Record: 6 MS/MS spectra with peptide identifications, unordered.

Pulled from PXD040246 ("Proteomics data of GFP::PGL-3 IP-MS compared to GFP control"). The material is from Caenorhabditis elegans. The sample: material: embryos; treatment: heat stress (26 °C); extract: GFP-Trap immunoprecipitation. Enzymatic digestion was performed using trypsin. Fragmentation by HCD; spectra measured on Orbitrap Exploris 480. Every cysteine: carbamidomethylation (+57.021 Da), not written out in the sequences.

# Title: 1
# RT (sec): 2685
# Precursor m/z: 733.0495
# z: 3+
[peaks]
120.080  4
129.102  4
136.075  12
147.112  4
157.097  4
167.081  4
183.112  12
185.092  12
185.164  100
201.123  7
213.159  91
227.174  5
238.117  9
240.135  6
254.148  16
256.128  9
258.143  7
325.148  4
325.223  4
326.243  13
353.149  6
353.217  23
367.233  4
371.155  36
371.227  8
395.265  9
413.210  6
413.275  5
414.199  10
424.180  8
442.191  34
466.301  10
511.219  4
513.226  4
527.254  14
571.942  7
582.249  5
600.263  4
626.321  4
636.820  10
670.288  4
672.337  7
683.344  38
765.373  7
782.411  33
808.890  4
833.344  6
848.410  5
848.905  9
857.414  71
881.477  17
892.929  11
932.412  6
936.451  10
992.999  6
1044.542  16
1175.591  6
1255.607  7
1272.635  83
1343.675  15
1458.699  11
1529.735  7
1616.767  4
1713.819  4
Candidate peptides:
1. VIISAPSADAPMYVVGVNHEK | 99%
Share of listed intensity explained: 85%
Residues whose order the peaks leave open: V1-I2, H19-E20
Peak assignments: 129.102 -> y1-H2O | 136.075 -> immonium Y | 147.112 -> y1 | 157.097 -> internal VG | 167.081 -> internal PS-H2O | 183.112 -> internal IS-H2O | 185.092 -> internal PS | 185.164 -> a2 | 201.123 -> internal IS | 213.159 -> b2 | 227.174 -> internal II | 238.117 -> internal SAP-H2O | 256.128 -> internal SAP | 258.143 -> y2-H2O | 326.243 -> b3 | 371.155 -> internal PSAD | 395.265 -> b4-H2O | 413.210 -> y3 | 413.275 -> b4 | 442.191 -> internal PSADA | 466.301 -> b5-H2O | 527.254 -> y4 | 626.321 -> y5 | 636.820 -> y11++ | 672.337 -> y12++ | 683.344 -> y6 | 765.373 -> y14++ | 782.411 -> y7 | 808.890 -> y15++ | 848.410 -> y16-H2O++ | 848.905 -> y16-NH3++ | 857.414 -> y16++ | 881.477 -> y8 | 892.929 -> y17++ | 936.451 -> y18++ | 992.999 -> y19++ | 1044.542 -> y9 | 1175.591 -> y10 | 1255.607 -> y11-NH3 | 1272.635 -> y11 | 1343.675 -> y12 | 1458.699 -> y13 | 1529.735 -> y14 | 1616.767 -> y15 | 1713.819 -> y16

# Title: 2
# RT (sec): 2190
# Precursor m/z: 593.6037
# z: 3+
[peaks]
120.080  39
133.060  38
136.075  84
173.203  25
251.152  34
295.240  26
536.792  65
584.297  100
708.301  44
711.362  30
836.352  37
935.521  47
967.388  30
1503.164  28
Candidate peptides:
1. IQGGDIVEMQGDEMTR | 90%
Share of listed intensity explained: 34%
Residues whose order the peaks leave open: I1-I6, V7-E8, G11-R16
Peak assignments: 584.297 -> b6 | 708.301 -> y6 | 836.352 -> y7 | 967.388 -> y8

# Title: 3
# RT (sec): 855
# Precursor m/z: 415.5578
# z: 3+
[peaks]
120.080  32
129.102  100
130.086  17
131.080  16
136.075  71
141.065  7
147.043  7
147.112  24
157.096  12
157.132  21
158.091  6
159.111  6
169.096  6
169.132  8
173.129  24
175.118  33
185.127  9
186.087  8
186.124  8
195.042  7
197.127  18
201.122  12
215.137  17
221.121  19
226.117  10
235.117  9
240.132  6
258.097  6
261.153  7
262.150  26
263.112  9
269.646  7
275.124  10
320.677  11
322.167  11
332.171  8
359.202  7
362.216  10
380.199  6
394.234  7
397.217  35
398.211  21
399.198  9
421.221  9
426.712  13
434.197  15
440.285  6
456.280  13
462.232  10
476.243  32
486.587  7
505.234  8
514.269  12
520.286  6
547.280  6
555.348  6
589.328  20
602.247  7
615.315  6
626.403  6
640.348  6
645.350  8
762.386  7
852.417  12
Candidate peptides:
1. DKVIVANAGDSR | 90%
Share of listed intensity explained: 13%
Residues whose order the peaks leave open: D1-I4, A6-N7, G9-D10
Peak assignments: 158.091 -> y1-NH3 | 175.118 -> y1 | 226.117 -> b2-H2O | 262.150 -> y2 | 434.197 -> y4 | 456.280 -> b4 | 505.234 -> y5 | 555.348 -> b5 | 602.247 -> y6-NH3

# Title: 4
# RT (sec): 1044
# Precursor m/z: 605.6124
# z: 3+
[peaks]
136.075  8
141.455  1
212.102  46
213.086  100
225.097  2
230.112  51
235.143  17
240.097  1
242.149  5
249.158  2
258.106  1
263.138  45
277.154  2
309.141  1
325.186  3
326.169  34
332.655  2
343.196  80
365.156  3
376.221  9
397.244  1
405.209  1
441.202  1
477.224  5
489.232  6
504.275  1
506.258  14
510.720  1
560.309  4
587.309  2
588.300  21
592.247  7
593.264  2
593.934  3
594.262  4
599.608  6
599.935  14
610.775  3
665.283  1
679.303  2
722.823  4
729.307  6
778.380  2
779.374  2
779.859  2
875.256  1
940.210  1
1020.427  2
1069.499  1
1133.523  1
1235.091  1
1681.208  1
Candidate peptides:
1. QELSHSLYQHDAACR | 99%
Share of listed intensity explained: 38%
Residues whose order the peaks leave open: Q1-E2, Y8-Q9, A12-R15
Peak assignments: 136.075 -> immonium Y | 230.112 -> a2 | 240.097 -> b2-H2O | 258.106 -> b2 | 332.655 -> b6-H2O++ | 343.196 -> a3 | 365.156 -> y6++ | 405.209 -> internal LYQ | 441.202 -> b4-NH3 | 477.224 -> y4 | 510.720 -> y8++ | 592.247 -> y5 | 599.608 -> p-H2O+++ | 599.935 -> p-NH3+++ | 610.775 -> y10++ | 665.283 -> b6-NH3 | 679.303 -> y11++ | 722.823 -> y12++ | 729.307 -> y6 | 778.380 -> b7-NH3 | 779.374 -> y13++ | 1020.427 -> y8 | 1069.499 -> b9-NH3 | 1133.523 -> y9

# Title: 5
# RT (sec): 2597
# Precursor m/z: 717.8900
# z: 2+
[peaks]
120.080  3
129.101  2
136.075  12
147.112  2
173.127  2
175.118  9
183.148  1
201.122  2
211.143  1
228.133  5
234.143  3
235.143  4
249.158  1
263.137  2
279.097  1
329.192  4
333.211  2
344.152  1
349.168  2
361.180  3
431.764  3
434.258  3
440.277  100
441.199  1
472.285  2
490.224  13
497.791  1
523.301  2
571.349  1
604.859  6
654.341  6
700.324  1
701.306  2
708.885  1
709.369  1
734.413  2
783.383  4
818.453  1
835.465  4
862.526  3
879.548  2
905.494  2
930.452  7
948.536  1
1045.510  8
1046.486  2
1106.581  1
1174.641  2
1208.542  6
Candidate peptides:
1. [Gln->pyro-Glu]-QDTLDPALLRPGR | 85%
2. something else | 15%
Share of listed intensity explained: 53%
Residues whose order the peaks leave open: Q1-D2, T3-L4, P6-R10, P11-G12
Peak assignments: 175.118 -> y1 | 329.192 -> y3 | 431.764 -> y8-NH3++ | 440.277 -> y8++ | 441.199 -> b4 | 497.791 -> y9++ | 604.859 -> y11++ | 708.885 -> p-H2O++ | 709.369 -> p-NH3++ | 862.526 -> y8-NH3 | 879.548 -> y8 | 1106.581 -> b10

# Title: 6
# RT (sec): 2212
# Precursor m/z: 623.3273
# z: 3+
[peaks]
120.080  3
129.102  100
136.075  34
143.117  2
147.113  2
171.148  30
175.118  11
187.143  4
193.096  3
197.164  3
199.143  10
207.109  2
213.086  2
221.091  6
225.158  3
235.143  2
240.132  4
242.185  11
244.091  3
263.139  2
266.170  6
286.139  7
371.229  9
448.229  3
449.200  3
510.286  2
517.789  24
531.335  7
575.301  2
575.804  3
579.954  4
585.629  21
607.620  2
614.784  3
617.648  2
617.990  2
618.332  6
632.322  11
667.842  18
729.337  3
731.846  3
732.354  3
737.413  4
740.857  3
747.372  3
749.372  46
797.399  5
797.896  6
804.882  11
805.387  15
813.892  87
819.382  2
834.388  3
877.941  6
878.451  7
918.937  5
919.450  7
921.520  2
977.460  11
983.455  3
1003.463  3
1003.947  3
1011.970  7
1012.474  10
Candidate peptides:
1. LKEYANDAGFLDSIRR | 99%
Share of listed intensity explained: 54%
Residues whose order the peaks leave open: A8-D12, S13-R15
Peak assignments: 120.080 -> immonium F | 136.075 -> immonium Y | 175.118 -> y1 | 225.158 -> b2-NH3 | 242.185 -> b2 | 244.091 -> internal DAG | 266.170 -> y4++ | 371.229 -> b3 | 517.789 -> y9++ | 531.335 -> y4 | 575.301 -> y10++ | 575.804 -> y10++ isotope | 585.629 -> y15+++ | 617.648 -> p-NH3+++ | 632.322 -> y11++ | 667.842 -> y12++ | 740.857 -> y13-NH3++ | 749.372 -> y13++ | 804.882 -> y14-H2O++ | 805.387 -> y14-NH3++ | 813.892 -> y14++ | 834.388 -> b7 | 877.941 -> y15++